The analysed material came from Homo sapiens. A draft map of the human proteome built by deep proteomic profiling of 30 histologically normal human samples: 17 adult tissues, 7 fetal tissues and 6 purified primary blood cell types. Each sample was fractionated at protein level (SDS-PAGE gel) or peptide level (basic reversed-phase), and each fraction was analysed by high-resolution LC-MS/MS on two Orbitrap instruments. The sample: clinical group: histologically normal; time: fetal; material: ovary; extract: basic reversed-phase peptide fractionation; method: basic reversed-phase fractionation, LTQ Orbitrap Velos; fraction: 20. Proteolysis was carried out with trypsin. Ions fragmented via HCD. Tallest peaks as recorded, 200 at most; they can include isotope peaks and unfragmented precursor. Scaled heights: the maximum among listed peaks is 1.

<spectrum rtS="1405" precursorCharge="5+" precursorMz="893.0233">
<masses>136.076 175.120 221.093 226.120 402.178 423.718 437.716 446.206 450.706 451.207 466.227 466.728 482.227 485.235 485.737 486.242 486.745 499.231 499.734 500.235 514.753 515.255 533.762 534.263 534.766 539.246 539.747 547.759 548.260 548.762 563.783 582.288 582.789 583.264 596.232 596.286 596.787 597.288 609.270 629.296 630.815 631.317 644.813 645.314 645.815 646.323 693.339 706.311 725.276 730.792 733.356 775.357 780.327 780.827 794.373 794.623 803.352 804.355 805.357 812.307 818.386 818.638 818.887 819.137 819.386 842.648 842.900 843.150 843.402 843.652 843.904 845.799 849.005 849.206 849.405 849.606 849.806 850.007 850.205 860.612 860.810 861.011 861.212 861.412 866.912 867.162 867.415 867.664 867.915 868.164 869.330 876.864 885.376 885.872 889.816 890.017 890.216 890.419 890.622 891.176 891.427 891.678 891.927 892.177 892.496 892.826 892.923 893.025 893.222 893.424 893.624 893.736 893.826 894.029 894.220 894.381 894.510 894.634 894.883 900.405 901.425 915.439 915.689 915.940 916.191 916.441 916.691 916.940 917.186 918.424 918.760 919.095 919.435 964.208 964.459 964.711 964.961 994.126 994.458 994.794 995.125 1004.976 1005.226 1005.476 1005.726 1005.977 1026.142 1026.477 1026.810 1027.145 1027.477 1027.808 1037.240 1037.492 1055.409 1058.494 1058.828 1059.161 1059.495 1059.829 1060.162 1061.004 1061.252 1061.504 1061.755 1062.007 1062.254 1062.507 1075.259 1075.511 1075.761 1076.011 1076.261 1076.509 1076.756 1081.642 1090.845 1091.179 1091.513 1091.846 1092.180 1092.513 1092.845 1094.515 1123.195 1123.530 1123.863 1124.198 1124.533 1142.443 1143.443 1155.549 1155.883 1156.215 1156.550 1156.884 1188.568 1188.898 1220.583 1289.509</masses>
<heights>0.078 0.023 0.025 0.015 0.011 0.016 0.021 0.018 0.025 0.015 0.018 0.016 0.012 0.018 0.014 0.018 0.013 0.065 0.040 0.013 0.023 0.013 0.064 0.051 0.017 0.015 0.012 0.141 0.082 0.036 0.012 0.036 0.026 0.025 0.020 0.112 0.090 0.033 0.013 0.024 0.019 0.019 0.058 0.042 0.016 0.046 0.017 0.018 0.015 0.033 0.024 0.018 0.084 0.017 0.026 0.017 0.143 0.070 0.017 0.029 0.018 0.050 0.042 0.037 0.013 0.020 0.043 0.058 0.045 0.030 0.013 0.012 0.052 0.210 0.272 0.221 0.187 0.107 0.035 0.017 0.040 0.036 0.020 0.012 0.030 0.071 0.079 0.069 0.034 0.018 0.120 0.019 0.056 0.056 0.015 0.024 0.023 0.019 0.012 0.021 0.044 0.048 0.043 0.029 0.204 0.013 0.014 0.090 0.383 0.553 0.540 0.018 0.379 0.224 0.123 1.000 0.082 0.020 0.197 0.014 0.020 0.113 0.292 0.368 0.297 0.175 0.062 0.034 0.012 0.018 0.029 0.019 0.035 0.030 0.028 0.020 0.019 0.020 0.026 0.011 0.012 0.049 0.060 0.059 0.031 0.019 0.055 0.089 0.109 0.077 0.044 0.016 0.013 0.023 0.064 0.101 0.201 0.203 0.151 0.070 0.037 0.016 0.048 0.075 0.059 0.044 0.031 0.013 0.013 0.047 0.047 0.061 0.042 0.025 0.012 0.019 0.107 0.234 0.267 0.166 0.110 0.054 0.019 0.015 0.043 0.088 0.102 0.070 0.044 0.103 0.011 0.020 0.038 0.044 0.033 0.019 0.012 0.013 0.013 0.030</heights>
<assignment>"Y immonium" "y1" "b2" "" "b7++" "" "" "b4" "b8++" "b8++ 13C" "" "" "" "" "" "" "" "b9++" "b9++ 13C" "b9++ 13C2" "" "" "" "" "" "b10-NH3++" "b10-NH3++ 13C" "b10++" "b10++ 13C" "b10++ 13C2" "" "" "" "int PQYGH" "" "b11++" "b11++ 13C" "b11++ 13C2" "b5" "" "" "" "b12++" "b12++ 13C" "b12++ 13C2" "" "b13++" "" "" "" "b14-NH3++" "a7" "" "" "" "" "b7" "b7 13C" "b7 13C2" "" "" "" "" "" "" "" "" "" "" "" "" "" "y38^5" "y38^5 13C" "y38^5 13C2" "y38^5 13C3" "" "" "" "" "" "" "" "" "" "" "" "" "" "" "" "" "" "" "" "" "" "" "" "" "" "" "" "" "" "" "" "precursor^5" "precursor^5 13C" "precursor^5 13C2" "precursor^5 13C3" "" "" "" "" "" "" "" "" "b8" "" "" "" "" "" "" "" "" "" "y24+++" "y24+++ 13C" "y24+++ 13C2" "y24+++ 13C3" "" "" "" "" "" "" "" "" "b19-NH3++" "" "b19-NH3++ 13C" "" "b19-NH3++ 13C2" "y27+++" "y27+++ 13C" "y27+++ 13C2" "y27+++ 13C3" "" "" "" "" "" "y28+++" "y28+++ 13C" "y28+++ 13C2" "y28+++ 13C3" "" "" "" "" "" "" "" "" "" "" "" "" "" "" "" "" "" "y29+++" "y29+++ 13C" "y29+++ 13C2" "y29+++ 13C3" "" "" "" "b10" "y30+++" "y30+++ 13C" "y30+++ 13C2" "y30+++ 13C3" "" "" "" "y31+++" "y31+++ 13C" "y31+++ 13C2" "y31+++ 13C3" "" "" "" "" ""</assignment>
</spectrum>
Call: YGPQYGHPPPPPPPPEYGPHADSPVLMVYGLDQSKMNC[Carbamidomethyl]DR
Estimated probability: 90%
Modified residues: carbamidomethylation on C38 | Monoisotopic mass: 4460.0453 Da | Intensity explained: 44% | Species: Homo sapiens